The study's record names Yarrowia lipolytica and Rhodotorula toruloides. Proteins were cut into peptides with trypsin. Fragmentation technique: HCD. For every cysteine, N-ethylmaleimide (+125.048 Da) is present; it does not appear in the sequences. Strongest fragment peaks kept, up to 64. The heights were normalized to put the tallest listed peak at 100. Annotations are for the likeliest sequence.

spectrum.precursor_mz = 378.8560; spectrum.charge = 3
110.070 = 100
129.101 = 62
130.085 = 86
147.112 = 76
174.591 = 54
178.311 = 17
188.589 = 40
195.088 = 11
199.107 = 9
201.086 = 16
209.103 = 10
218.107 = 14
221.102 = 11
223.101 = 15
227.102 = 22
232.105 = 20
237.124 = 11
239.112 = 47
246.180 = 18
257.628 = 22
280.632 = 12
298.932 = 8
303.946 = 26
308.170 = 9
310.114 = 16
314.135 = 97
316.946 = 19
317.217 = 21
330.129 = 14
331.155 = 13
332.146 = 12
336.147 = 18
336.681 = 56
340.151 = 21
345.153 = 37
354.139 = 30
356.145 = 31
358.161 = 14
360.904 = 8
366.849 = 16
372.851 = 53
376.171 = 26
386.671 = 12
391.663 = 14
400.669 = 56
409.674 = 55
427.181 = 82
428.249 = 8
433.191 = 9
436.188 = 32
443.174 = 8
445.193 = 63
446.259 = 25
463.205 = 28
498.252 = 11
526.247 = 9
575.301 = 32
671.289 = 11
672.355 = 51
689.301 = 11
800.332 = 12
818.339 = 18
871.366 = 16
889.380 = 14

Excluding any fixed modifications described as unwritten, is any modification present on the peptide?
No modifications to list.

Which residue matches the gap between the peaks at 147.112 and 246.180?
The observed gap, 99.068, agrees with the residue mass of valine (V), 99.068.

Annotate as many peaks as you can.
147.112 y1+ +K
246.180 y2+ +V
317.217 y3+ +A
446.259 y4+ +E
575.301 y5+ +E
672.355 y6+ +P
336.681 y6++
239.112 b2+ +HT
376.171 b3+ +H
188.589 b3++
463.205 b4+ +S
232.105 b4++
280.632 b5++ +P
689.301 b6+ +E
345.153 b6++
818.339 b7+ +E
409.674 b7++
889.380 b8+ +A
445.193 b8++
129.101 y1-H2O+
130.085 y1-NH3+
428.249 y4-H2O+
221.102 b2-H2O+
358.161 b3-H2O+
223.101 b4-H2O++
671.289 b6-H2O+
336.147 b6-H2O++
800.332 b7-H2O+
400.669 b7-H2O++
871.366 b8-H2O+
436.188 b8-H2O++
372.851 precursor-H2O+++
199.107 internal-PE-CO
201.086 internal-EA
227.102 internal-PE
314.135 internal-SPE
330.129 internal-EEA
356.145 internal-PEE
427.181 internal-PEEA
443.174 internal-SPEE
526.247 internal-PEEAV
110.070 immonium H

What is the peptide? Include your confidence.
HTHSPEEAVK, 99%

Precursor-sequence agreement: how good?
Compared with the calculated m/z (378.8561), the error amounts to -0.3 ppm.